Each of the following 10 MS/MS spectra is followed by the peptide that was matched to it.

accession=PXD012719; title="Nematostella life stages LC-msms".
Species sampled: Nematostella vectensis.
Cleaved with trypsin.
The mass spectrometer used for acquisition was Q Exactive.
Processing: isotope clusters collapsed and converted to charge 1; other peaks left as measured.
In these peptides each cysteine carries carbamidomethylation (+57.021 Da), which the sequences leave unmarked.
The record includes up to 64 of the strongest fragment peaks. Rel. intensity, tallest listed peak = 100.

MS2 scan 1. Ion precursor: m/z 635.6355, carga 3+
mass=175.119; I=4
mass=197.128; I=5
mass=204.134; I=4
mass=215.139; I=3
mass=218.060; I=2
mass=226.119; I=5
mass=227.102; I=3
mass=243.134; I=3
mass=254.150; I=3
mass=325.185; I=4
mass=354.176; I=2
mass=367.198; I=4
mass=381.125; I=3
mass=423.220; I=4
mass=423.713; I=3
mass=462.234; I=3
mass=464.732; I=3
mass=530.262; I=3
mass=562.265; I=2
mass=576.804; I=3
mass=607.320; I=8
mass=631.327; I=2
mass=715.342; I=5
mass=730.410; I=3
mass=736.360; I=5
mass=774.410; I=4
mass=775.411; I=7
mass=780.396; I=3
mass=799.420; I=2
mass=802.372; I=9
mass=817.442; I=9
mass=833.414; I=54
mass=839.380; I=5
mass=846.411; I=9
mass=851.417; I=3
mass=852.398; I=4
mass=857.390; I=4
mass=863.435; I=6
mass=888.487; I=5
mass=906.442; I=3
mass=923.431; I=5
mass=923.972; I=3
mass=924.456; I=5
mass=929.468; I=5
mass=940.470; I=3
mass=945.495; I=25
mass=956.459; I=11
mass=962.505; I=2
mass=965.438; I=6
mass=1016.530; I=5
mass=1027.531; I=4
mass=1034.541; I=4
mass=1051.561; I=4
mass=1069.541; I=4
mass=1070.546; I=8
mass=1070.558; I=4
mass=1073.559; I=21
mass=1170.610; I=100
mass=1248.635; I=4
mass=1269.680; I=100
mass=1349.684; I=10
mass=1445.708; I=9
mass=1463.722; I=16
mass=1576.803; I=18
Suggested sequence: QLGFHGATGAYSNAYYGK
Certainty: 90%
Other contenders: nothing close
Molecular formula: C87H121N23O26
Order not shown by the fragments: Q1-A10, N13-A14, G17-K18
Fragment annotation: 204.134 (y2), 367.198 (y3), 530.262 (y4), 715.342 (y6), 802.372 (y7), 965.438 (y8), 940.470 (b10), 851.417 (b9-H2O), 852.398 (b9-NH3), 923.431 (b10-NH3)

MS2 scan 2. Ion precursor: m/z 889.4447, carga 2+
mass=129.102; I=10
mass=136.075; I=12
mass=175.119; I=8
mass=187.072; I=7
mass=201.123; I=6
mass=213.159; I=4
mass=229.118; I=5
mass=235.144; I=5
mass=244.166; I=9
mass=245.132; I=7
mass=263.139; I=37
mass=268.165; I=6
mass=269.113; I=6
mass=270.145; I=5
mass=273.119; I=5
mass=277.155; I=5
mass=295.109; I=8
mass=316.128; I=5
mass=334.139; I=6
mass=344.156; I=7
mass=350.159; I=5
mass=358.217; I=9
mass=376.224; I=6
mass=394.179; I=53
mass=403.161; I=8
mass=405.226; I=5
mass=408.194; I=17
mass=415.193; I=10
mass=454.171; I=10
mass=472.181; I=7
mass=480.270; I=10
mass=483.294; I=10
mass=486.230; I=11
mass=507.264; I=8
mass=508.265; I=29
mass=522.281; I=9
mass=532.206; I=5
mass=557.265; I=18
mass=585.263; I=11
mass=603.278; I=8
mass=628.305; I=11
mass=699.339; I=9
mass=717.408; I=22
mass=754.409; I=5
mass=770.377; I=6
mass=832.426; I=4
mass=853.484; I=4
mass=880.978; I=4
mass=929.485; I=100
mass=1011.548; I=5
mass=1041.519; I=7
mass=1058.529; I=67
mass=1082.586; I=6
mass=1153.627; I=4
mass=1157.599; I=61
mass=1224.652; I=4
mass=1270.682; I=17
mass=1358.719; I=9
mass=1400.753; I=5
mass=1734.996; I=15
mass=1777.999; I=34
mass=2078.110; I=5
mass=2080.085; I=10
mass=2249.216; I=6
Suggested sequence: EGFSSLVEPDVNVMVR
Certainty: 99%
Other contenders: nothing close
Molecular formula: C77H124N20O26S
Order not shown by the fragments: E1-G2, V11-V13, M14-V15
Fragment annotation: 175.119 (y1), 405.226 (y3), 717.408 (y6), 832.426 (y7), 929.485 (y8), 1058.529 (y9), 1157.599 (y10), 1270.682 (y11), 187.072 (b2), 334.139 (b3), 316.128 (b3-H2O), 403.161 (b4-H2O), 603.278 (b6-H2O)

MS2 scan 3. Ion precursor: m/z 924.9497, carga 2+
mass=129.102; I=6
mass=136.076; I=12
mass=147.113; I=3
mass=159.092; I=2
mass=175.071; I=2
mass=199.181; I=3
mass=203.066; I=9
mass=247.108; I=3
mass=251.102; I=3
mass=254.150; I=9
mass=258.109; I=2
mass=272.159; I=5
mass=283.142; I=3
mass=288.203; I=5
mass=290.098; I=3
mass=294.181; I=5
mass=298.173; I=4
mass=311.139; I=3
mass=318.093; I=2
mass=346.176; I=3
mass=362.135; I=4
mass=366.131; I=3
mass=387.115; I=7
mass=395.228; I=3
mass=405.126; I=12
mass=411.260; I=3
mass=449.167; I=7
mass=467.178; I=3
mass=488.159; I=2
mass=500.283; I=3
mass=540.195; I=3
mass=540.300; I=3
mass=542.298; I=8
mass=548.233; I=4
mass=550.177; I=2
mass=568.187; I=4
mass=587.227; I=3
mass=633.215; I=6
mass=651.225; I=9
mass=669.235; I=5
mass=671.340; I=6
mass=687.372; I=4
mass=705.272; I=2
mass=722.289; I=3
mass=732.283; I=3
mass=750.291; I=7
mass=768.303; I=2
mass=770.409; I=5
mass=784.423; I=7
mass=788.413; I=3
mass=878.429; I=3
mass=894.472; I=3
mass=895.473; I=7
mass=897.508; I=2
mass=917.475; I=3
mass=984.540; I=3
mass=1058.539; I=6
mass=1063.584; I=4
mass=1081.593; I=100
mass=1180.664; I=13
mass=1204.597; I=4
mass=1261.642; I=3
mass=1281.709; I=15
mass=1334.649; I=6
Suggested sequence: SDSDYTVPSILEFTFK
Certainty: 99%
Other contenders: nothing close
Molecular formula: C85H125N17O29
Order not shown by the fragments: S1-D2
Fragment annotation: 147.113 (y1), 294.181 (y2), 395.228 (y3), 542.298 (y4), 671.340 (y5), 784.423 (y6), 897.508 (y7), 984.540 (y8), 1081.593 (y9), 1180.664 (y10), 1281.709 (y11), 203.066 (b2), 290.098 (b3), 405.126 (b4), 568.187 (b5), 669.235 (b6), 768.303 (b7), 129.102 (y1-H2O), 1063.584 (y9-H2O), 387.115 (b4-H2O), 550.177 (b5-H2O), 651.225 (b6-H2O), 750.291 (b7-H2O), 175.071 (a2), 540.195 (a5), 318.093 (int. DSD), 366.131 (int. SDY), 411.260 (int. PSIL), 467.178 (int. SDYT), 540.300 (int. PSILE), 687.372 (int. PSILEF), 136.076 (immonium Y)

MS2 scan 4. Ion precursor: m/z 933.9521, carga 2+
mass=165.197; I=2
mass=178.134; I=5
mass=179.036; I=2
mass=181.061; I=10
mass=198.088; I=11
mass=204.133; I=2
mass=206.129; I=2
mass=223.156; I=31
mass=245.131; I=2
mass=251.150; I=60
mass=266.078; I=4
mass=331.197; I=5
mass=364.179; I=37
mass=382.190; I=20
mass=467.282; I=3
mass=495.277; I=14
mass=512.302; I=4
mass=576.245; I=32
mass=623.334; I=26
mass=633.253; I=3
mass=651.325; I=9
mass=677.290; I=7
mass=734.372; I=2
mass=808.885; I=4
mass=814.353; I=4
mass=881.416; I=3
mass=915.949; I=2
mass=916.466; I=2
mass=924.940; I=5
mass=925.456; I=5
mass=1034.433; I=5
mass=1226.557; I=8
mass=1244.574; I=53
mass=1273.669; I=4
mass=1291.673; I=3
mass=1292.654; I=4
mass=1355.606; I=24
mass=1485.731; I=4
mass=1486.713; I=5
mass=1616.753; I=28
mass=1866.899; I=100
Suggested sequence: HLMIQPLGYHTPDCGK
Certainty: 99%
Other contenders: nothing close
Molecular formula: C82H127N23O23S2
Order not shown by the fragments: H1-L2, P6-L7, G8-Y9, P12-C14, G15-K16
Fragment annotation: 204.133 (y2), 576.245 (y5), 677.290 (y6), 814.353 (y7), 1034.433 (y9), 1244.574 (y11), 1485.731 (y13), 1616.753 (y14), 808.885 (y14 2+), 251.150 (b2), 382.190 (b3), 495.277 (b4), 623.334 (b5), 1291.673 (b11), 1226.557 (y11-H2O), 1355.606 (y12-NH3), 364.179 (b3-H2O), 1273.669 (b11-H2O), 1486.713 (b13-NH3), 223.156 (a2), 467.282 (a4), 924.940 (precursor-H2O 2+), 1866.899 (precursor), 245.131 (int. LM)

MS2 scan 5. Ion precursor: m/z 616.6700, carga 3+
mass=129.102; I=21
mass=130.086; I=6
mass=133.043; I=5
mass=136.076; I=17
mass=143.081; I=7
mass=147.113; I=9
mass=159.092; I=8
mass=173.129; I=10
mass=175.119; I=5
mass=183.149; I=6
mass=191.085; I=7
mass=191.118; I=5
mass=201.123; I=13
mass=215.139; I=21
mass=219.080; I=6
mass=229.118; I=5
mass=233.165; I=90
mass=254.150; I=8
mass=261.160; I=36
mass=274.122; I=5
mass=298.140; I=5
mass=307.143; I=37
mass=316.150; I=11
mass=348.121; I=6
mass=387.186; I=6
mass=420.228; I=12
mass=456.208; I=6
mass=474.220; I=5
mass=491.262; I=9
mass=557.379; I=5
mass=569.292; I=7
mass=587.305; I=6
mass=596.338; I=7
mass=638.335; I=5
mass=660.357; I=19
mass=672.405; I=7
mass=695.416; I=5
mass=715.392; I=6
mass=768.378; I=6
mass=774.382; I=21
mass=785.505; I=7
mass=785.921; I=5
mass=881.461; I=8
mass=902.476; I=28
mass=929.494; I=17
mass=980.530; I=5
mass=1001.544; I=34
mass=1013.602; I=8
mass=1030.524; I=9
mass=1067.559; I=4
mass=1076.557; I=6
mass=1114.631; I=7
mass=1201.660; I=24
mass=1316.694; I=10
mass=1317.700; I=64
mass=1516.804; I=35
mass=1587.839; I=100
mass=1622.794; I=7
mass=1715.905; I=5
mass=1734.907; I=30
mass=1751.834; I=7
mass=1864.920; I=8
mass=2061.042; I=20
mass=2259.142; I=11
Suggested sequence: LFASLDSIVKDPAALCK
Certainty: 99%
Other contenders: nothing close
Molecular formula: C83H138N20O25S
Order not shown by the fragments: D11-A13
Fragment annotation: 147.113 (y1), 307.143 (y2), 420.228 (y3), 491.262 (y4), 774.382 (y7), 902.476 (y8), 1001.544 (y9), 1114.631 (y10), 1201.660 (y11), 1316.694 (y12), 715.392 (y13 2+), 1516.804 (y14), 1587.839 (y15), 1734.907 (y16), 261.160 (b2), 129.102 (y1-H2O), 130.086 (y1-NH3), 233.165 (a2), 143.081 (int. AA), 173.129 (int. SL-CO), 201.123 (int. SL), 229.118 (int. LD), 274.122 (int. LC), 298.140 (int. SLD-H2O), 316.150 (int. SLD), 387.186 (int. ASLD), 133.043 (immonium C(cam))

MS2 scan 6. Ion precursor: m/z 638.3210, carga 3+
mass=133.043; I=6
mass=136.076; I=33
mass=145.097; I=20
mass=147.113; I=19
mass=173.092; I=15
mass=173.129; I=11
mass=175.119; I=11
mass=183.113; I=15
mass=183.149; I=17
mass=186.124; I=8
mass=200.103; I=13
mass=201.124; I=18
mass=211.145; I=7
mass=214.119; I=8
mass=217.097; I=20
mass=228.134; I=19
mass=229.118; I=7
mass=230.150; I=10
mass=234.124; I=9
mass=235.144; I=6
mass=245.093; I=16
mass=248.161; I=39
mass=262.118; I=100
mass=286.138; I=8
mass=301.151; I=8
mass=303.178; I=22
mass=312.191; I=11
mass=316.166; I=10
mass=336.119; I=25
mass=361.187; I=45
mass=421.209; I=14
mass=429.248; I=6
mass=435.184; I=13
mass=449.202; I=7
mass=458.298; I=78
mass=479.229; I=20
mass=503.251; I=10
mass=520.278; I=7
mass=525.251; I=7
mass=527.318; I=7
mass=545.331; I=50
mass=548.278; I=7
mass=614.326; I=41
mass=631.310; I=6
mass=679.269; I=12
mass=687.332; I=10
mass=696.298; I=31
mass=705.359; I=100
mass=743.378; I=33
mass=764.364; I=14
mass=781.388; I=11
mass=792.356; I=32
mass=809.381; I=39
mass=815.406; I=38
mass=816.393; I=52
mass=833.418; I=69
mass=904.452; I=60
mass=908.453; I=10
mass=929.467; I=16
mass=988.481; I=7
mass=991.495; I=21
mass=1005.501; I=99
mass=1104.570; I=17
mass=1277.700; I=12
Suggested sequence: FNVYGDIVTAQCSPITK
Certainty: 99%
Other contenders: nothing close
Molecular formula: C85H133N21O27S
Order not shown by the fragments: F1-N2, Y4-D6, P14-I15
Fragment annotation: 147.113 (y1), 248.161 (y2), 458.298 (y4), 545.331 (y5), 705.359 (y6), 833.418 (y7), 904.452 (y8), 1005.501 (y9), 503.251 (y9 2+), 1104.570 (y10), 262.118 (b2), 361.187 (b3), 696.298 (b6), 809.381 (b7), 908.453 (b8), 230.150 (y2-H2O), 527.318 (y5-H2O), 815.406 (y7-H2O), 816.393 (y7-NH3), 988.481 (y9-NH3), 245.093 (b2-NH3), 679.269 (b6-NH3), 792.356 (b7-NH3), 991.495 (b9-H2O), 234.124 (a2), 781.388 (a7), 145.097 (int. TA-CO), 173.092 (int. TA), 173.129 (int. VT-CO), 183.113 (int. VT-H2O), 183.149 (int. PI-CO), 186.124 (int. NV-CO), 200.103 (int. AQ), 201.124 (int. VT), 211.145 (int. PI), 214.119 (int. NV), 229.118 (int. DI), 286.138 (int. GDI), 301.151 (int. TAQ), 312.191 (int. PIT), 336.119 (int. YGD), 435.184 (int. VYGD), 449.202 (int. YGDI), 133.043 (immonium C(cam)), 136.076 (immonium Y)

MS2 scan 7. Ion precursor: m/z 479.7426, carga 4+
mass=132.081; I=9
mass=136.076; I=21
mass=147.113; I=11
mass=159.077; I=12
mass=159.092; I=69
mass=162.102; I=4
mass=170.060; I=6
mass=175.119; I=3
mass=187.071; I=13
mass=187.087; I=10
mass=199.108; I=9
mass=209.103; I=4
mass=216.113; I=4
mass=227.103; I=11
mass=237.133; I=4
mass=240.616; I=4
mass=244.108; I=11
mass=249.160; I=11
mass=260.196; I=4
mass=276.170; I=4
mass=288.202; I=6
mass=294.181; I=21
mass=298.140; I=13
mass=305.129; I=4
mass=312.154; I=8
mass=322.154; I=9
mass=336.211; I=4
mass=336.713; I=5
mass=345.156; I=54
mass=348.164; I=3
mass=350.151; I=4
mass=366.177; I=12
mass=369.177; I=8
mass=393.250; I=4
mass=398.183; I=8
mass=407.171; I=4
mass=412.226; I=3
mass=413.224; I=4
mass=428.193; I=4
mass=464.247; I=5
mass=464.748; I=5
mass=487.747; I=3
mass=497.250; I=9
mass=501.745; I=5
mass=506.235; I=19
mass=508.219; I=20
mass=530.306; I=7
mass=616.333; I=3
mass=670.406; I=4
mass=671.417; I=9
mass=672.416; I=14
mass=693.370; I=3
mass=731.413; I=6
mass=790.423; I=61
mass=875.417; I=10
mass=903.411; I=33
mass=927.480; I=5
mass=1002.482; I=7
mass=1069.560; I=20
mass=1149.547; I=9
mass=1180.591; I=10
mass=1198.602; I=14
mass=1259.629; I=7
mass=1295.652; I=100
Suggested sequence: TGWYLPEAAHPYHVFK
Certainty: 99%
Other contenders: nothing close
Molecular formula: C94H126N22O22
Order not shown by the fragments: T1-G2
Fragment annotation: 147.113 (y1), 294.181 (y2), 393.250 (y3), 530.306 (y4), 693.370 (y5), 790.423 (y6), 927.480 (y7), 464.247 (y7 2+), 1069.560 (y9), 1198.602 (y10), 1295.652 (y11), 159.077 (b2), 345.156 (b3), 508.219 (b4), 276.170 (y2-H2O), 1180.591 (y10-H2O), 199.108 (int. PE-CO), 209.103 (int. AH), 216.113 (int. GW-CO), 227.103 (int. PE), 237.133 (int. HV), 244.108 (int. GW), 298.140 (int. PEA), 322.154 (int. WY-CO), 350.151 (int. WY), 369.177 (int. PEAA), 398.183 (int. HPY), 407.171 (int. GWY), 497.250 (int. PYHV), 506.235 (int. PEAAH), 136.076 (immonium Y), 159.092 (immonium W), 464.748 (y7 2+ iso1)

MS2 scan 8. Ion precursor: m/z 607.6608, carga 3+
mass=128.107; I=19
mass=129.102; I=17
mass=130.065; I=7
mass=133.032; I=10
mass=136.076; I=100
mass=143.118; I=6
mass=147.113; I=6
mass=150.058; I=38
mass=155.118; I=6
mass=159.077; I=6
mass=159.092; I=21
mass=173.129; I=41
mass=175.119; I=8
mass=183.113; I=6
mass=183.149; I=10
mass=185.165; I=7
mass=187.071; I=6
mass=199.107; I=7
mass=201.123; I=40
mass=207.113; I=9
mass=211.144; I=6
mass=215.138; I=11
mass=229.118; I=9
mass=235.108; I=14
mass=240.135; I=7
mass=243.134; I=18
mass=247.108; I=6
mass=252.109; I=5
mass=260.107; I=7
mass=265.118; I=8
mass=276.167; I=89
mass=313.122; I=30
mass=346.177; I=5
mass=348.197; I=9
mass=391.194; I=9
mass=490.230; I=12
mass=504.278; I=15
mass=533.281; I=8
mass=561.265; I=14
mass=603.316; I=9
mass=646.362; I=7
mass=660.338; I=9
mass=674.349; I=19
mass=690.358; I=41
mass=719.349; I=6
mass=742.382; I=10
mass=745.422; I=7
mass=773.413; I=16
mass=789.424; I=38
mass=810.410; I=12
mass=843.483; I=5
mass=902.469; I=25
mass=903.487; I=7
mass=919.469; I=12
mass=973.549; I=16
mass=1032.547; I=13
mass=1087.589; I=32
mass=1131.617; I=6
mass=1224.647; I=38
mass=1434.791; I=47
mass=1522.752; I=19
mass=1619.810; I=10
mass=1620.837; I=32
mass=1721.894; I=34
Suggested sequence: VTGEPLHNAIVWLDTR
Certainty: 99%
Other contenders: nothing close
Molecular formula: C82H129N23O24
Order not shown by the fragments: G3-E4, P5-L6
Fragment annotation: 175.119 (y1), 276.167 (y2), 391.194 (y3), 504.278 (y4), 690.358 (y5), 789.424 (y6), 973.549 (y8), 1087.589 (y9), 1224.647 (y10), 1434.791 (y12), 1620.837 (y14), 1721.894 (y15), 201.123 (b2), 919.469 (b9), 1032.547 (b10), 1131.617 (b11), 773.413 (b14 2+), 183.113 (b2-H2O), 240.135 (b3-H2O), 173.129 (a2), 159.077 (int. TG), 183.149 (int. PL-CO), 187.071 (int. GE), 211.144 (int. PL), 229.118 (int. LD), 252.109 (int. HN), 533.281 (int. PLHNA), 159.092 (immonium W)

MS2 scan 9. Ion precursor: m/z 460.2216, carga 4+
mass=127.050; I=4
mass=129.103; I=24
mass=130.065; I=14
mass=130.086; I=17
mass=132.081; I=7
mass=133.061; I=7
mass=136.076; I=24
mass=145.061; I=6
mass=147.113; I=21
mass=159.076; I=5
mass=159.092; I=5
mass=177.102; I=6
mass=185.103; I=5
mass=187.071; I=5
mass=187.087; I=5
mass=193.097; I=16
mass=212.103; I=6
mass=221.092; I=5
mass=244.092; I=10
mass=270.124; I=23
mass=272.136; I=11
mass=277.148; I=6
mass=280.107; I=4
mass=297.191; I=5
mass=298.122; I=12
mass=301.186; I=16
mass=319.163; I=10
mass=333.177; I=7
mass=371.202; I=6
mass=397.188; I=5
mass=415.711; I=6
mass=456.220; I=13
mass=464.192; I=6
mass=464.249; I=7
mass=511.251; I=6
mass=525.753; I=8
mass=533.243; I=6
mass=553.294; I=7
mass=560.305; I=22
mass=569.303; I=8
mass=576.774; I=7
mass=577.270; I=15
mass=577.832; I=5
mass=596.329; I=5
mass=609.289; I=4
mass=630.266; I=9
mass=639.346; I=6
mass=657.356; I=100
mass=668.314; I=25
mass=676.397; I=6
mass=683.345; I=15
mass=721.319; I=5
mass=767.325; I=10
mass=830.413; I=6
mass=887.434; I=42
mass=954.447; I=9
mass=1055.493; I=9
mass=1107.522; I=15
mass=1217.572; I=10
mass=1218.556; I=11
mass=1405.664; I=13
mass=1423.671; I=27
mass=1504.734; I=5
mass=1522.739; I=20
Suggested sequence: EWVRDPTCHPGGLGEK
Certainty: 99%
Other contenders: nothing close
Molecular formula: C79H120N24O25S
Order not shown by the fragments: E1-W2, R4-D5, C8-H9, G11-L13, G14-E15
Fragment annotation: 147.113 (y1), 333.177 (y3), 560.305 (y6), 657.356 (y7), 954.447 (y9), 1055.493 (y10), 576.774 (y11 2+), 1423.671 (y13), 1522.739 (y14), 129.103 (y1-H2O), 130.086 (y1-NH3), 639.346 (y7-H2O), 1405.664 (y13-H2O), 1504.734 (y14-H2O), 298.122 (b2-H2O), 397.188 (b3-H2O), 553.294 (b4-H2O), 277.148 (b4-H2O 2+), 668.314 (b5-H2O), 159.076 (int. GE-CO), 187.071 (int. GE), 212.103 (int. PGG), 272.136 (int. RD), 371.202 (int. VRD), 511.251 (int. PGGLGE), 159.092 (immonium W)

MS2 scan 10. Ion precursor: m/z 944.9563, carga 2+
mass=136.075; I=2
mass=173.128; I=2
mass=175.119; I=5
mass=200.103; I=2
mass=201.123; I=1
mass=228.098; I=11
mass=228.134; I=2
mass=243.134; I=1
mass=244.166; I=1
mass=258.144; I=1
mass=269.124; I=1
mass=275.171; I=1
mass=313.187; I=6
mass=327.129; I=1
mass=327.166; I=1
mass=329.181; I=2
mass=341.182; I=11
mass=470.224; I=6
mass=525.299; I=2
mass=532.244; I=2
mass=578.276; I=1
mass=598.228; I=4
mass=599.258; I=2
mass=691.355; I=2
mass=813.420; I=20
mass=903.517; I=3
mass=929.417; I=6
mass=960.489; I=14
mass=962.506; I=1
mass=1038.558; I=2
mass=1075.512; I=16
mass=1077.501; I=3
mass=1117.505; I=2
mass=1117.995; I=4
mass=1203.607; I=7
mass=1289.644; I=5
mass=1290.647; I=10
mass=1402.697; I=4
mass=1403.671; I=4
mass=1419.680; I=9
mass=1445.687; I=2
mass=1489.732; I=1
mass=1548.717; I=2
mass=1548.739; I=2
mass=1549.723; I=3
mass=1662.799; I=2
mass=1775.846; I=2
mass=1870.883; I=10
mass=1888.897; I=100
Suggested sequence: [+42.0106]-ANLEESKDFPALQNDR
Certainty: 99%
Other contenders: nothing close
Molecular formula: C80H125N23O30
Order not shown by the fragments: P10-L12, Q13-D15
Fragment annotation: 175.119 (y1), 532.244 (y4), 813.420 (y7), 960.489 (y8), 1075.512 (y9), 1203.607 (y10), 1290.647 (y11), 1419.680 (y12), 1548.739 (y13), 1775.846 (y15), 228.098 (b2), 341.182 (b3), 470.224 (b4), 599.258 (b5), 929.417 (b8), 578.276 (b10-H2O 2+), 200.103 (a2), 313.187 (a3), 1888.897 (precursor), 228.134 (int. NL), 243.134 (int. LE)